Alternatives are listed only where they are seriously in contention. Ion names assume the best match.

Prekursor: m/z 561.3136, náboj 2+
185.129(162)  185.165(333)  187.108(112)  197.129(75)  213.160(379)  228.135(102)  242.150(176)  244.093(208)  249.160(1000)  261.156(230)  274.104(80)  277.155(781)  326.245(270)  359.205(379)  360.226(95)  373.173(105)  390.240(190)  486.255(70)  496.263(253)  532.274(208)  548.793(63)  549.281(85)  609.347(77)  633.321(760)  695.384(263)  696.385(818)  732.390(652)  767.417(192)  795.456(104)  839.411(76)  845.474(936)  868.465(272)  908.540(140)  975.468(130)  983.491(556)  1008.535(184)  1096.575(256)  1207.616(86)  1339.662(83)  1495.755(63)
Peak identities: 261.16 y2, 360.23 y3, 532.27 y5, 633.32 y6, 732.39 y7, 845.47 y8, 1008.54 y9, 277.16 b2, 390.24 b3, 496.26 y9-NH3(2+), 249.16 a2, 185.17 int(LV-CO), 213.16 int(LV), 274.10 int(TGD), 373.17 int(VTGD)
Candidate: LYLVTGDVNK
P(correct): 99%
Mass error: -0.2 ppm
Bond coverage: 7 of 9
From protein: Coatomer subunit alpha (COP1, P53622)
Residues: 710-719
Organism: Saccharomyces cerevisiae

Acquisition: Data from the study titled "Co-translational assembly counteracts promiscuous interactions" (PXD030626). Species of origin: Saccharomyces cerevisiae. Experimental condition: material: affinity pull-down eluate. The enzyme used for digestion was trypsin. MS used: Orbitrap Fusion Lumos. Note that fragments of known charge are reported as if singly charged.